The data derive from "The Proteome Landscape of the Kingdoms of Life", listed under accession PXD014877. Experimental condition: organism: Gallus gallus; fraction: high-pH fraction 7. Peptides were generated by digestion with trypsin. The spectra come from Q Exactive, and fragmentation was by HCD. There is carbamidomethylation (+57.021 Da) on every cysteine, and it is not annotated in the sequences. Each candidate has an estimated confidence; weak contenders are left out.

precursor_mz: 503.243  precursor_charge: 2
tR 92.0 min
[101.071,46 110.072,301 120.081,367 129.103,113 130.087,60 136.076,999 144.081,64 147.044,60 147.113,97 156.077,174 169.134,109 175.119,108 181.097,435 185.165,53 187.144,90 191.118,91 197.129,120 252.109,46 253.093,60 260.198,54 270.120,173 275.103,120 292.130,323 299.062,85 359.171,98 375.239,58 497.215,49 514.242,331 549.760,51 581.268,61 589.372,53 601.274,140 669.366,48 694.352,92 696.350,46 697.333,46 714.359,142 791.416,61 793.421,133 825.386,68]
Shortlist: {"YQLSPFNH": "99%"}
PTMs: none; Molecular formula: C47H64N12O13; Monoisotopic mass: 1004.4716 Da; Share of listed intensity explained: 63%; Backbone bonds with an ion: 5 of 7; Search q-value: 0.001; Neutral mass: 1004.471 Da; Peptide ends: one end was not made by the enzyme
Explained peaks: [(156.08, "y1"), (270.12, "y2"), (514.24, "y4"), (601.27, "y5"), (714.36, "y6"), (292.13, "b2"), (252.11, "y2-18"), (253.09, "y2-17"), (497.22, "y4-17"), (696.35, "y6-18"), (697.33, "y6-17"), (825.39, "y7-17"), (275.10, "b2-17"), (359.17, "internal-PFN"), (101.07, "imm. Q"), (110.07, "imm. H"), (120.08, "imm. F"), (136.08, "imm. Y")]